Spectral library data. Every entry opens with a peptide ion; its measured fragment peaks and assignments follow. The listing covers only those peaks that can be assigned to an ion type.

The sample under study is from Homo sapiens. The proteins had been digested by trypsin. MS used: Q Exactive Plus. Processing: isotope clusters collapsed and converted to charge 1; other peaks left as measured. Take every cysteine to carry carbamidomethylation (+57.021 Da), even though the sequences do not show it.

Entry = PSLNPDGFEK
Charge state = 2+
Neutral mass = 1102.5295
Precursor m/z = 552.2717
84.045 ... 18.7 [E-H2O immonium]
84.081 ... 62.7 [K-NH3 immonium]
86.097 ... 100.0 [L/I immonium]
87.056 ... 25.9 [N immonium]
102.055 ... 19.5 [E immonium]
120.081 ... 34.9 [F immonium]
129.102 ... 80.9 [y1-H2O+]
130.086 ... 24.8 [y1-NH3+]
147.112 ... 35.0 [y1+]
157.097 ... 40.4 [a2+]
167.081 ... 28.8 [b2-H2O+]
185.092 ... 40.2 [b2+]
258.143 ... 19.3 [y2-H2O+]
270.107 ... 10.6 [internal PDG]
276.154 ... 17.4 [y2+]
280.165 ... 11.8 [b3-H2O+]
412.219 ... 10.1 [b4+]
480.245 ... 30.8 [y4+]
546.217 ... 10.8 [internal PDGFE]
692.322 ... 58.2 [y6+]
806.369 ... 14.0 [y7+]
Chance of being right: 99%